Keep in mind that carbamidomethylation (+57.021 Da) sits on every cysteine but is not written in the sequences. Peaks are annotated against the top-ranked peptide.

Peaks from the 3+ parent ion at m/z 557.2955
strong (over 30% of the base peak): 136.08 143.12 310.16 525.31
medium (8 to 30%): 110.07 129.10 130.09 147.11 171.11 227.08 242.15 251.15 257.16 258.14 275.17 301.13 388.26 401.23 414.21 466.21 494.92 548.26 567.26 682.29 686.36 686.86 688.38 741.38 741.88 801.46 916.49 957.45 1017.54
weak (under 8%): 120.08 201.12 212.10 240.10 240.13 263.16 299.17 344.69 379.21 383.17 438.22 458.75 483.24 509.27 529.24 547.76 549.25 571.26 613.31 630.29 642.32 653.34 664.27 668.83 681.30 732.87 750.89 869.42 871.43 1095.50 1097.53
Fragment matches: [(110.07, "immonium H"), (129.10, "y1-H2O"), (130.09, "y1-NH3"), (136.08, "immonium Y"), (143.12, "a2"), (147.11, "y1"), (171.11, "b2"), (242.15, "int. LQ"), (251.15, "int. HL"), (257.16, "y2-H2O"), (258.14, "y2-NH3"), (263.16, "y4++"), (275.17, "y2"), (299.17, "b3"), (301.13, "int. YH"), (344.69, "y5++"), (379.21, "int. HLQ"), (388.26, "y3"), (401.23, "y6++"), (414.21, "int. LYH"), (458.75, "y7++"), (483.24, "b7-NH3++"), (509.27, "y8++"), (525.31, "y4"), (529.24, "int. DLYH"), (571.26, "int. K(bio)TD"), (653.34, "b4"), (686.36, "y9++"), (686.86, "y9++ isotope"), (688.38, "y5"), (741.38, "y10-H2O++"), (741.88, "y10-NH3++"), (801.46, "y6"), (869.42, "b6"), (916.49, "y7"), (1017.54, "y8")]
Call: GLQK(bio)TDLYHLQK - probable, 90%
Modified residues: biotinylation on K4 | Share of listed intensity explained: 66% | From protein: Origin recognition complex subunit 3 (Orc3, Q9JK30) | Protein positions: 527-538 | Observed mass: 1668.865 Da

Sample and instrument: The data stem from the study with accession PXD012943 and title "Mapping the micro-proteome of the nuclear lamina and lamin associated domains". Sample origin: Mus musculus. Nuclei isolated, lysed in urea, trypsin digested, biotinylated peptides enriched with anti-biotin antibody (BioSITe), C18 desalted; nanoLC-MS/MS on Orbitrap Fusion Lumos, 95 min gradient, HCD. Enzyme: trypsin. Fragmented using HCD.